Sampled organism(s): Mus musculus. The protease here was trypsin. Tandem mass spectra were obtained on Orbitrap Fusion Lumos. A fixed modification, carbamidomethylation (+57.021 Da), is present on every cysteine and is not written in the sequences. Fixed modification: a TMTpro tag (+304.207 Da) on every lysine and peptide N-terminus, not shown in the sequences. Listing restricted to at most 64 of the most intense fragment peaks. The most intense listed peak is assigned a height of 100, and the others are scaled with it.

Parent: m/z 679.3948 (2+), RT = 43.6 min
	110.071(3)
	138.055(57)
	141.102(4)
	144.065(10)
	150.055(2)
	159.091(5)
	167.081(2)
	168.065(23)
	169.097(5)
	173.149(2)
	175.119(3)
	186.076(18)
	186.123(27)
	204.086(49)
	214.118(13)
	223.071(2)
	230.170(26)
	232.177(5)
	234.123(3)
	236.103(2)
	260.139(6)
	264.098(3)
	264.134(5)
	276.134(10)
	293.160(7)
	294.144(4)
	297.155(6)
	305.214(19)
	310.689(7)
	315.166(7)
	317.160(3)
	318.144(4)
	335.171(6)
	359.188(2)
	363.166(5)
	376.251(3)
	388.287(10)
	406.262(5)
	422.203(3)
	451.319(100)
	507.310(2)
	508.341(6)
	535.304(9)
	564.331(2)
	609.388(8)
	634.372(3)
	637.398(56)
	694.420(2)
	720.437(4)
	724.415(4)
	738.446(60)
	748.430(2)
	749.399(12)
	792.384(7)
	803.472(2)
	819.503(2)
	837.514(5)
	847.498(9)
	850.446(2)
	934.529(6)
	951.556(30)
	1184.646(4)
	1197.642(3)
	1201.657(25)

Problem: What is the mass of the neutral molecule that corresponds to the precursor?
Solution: The neutral mass is 1356.775 Da, from (m/z − 1.00728) × 2.

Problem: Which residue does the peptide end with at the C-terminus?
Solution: K, that is, lysine.

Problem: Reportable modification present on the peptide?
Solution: None.

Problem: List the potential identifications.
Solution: TEVDTGK
Reliability: 0.99
Other contenders: none

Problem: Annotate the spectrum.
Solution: [(305.21, "tag ion"), (406.26, "b1"), (451.32, "y1"), (507.31, "a2"), (508.34, "y2"), (535.30, "b2"), (609.39, "y3"), (634.37, "b3"), (724.42, "y4"), (749.40, "b4"), (850.45, "b5")]

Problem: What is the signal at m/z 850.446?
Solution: At m/z 850.446: b5, corresponding to the first 5 residues (TEVDT), charge 1+.

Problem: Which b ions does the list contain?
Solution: b1, b2, b3, b4 and b5.

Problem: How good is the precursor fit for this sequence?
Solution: Theoretical m/z 679.3946; mass error +0.3 ppm.